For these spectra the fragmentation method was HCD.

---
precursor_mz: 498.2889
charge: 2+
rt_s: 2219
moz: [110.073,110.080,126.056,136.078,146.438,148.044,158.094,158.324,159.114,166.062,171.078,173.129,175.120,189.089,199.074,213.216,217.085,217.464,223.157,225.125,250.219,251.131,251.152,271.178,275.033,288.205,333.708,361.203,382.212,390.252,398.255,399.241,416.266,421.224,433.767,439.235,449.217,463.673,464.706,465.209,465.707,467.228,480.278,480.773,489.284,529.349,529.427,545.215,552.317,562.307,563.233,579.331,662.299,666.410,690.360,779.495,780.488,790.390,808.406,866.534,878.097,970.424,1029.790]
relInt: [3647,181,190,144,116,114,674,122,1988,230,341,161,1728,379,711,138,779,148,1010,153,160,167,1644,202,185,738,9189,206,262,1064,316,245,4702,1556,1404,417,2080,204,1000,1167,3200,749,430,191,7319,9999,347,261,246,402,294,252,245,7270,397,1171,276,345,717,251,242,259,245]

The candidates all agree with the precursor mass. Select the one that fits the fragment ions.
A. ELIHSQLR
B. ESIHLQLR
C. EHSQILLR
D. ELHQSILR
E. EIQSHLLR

ESIHLQLR, listed as B.

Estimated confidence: very strong
Identified fragments: 529.349 (y4), 333.708 (y5^2+), 489.284 (precursor-18^2+), 666.410 (y5), 416.266 (y3), 110.073 (imm. H), 449.217 (b4-18), 175.120 (y1), 251.152 (int IH), 433.767 (y7^2+), 779.495 (y6), 390.252 (y6^2+), 223.157 (int IH-28), 217.085 (b2), 467.228 (b4), 288.205 (y2), 199.074 (b2-18), 158.094 (y1-17), 439.235 (a4), 562.307 (b5-18), 690.360 (b6-18), 189.089 (a2), 398.255 (y3-18), 866.534 (y7), 399.241 (y3-17), 271.178 (y2-17)